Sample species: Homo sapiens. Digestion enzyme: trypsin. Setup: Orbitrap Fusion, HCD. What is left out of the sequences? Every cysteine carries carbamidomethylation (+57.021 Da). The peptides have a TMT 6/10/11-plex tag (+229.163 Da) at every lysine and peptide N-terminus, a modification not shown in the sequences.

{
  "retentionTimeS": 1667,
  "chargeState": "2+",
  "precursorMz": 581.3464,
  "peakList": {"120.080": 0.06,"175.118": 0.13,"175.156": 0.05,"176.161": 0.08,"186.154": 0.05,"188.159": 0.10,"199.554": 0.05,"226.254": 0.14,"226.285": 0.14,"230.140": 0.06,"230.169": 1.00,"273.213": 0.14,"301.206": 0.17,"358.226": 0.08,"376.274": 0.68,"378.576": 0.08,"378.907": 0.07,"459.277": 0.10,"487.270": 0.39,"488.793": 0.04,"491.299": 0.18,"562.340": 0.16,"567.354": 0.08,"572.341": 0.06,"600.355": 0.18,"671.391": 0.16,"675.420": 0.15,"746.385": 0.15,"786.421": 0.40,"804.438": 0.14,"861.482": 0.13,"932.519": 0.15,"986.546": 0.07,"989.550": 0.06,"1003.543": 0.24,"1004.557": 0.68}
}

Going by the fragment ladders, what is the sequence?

Precursor m/z 581.3464, charge 2+, neutral mass 1160.678 Da.

The y-ion series, read from the C-terminus, with a start of 19.018 (water plus a proton):
y1 376.274: +357.256 = K(+229.16)
y2 491.299: +115.025 = D
y3 562.340: +71.041 = A
y4 675.420: +113.080 = L/I
y(n) 861.482: +186.062 = a gap that could be W, or A + D, or E + G
Remaining mass between the last y ion and MH+: 300.20 = A with the terminal +229.16

b series (read from the N-terminus; start 1.007, a proton):
b1 301.206: +300.199 = A with the terminal +229.16
b2 358.226: +57.020 = G
b3 487.270: +129.044 = E
b4 600.355: +113.085 = L/I
b5 671.391: +71.036 = A
b6 786.421: +115.030 = D
End of the b ladder to MH+ - H2O: 357.25 = K(+229.16)

The peptide comes out as AGELADK, calculated mass 1160.681 Da. The masses do not tell L from I, so that choice is not read from the ladders.

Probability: 99%
Explained peaks: 230.169 -> whole tag; 273.213 -> a1; 301.206 -> b1; 358.226 -> b2; 376.274 -> y1; 459.277 -> a3; 487.270 -> b3; 491.299 -> y2; 562.340 -> y3; 572.341 -> precursor-H2O(2+); 600.355 -> b4; 671.391 -> b5; 675.420 -> y4; 786.421 -> b6; 861.482 -> y6